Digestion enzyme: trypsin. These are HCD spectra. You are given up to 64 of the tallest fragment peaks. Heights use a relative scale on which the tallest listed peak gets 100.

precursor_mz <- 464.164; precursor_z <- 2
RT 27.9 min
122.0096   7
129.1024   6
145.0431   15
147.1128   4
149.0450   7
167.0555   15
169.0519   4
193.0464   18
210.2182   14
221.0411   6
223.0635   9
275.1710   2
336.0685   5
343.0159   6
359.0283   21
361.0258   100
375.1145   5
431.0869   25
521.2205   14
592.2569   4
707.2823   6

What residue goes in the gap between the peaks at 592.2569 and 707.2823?
Spacing 115.0254 -> aspartate (D), residue mass 115.0269.

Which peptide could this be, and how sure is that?
C(+45.99)ADAPC(+45.99)QK (99%)

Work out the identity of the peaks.
a2 193.0464, y4 521.2205, a1 122.0096, y1-H2O 129.1024, b2 221.0411, y6 707.2823, b3 336.0685, int(PC(+45.99)Q) 375.1145, y5 592.2569, y1 147.1128, y2 275.1710

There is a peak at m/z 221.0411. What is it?
You are looking at b2 at m/z 221.0411, which corresponds to the first 2 residues (CA), charge 1+.

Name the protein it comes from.
Dihydropyrimidine dehydrogenase [NADP(+)] (dpyd-1, Q18164, Caenorhabditis elegans), residues 97 to 104; the same sequence is also encoded elsewhere (other genes: 1).

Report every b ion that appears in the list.
b2 and b3.

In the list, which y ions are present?
y1, y2, y4, y5 and y6.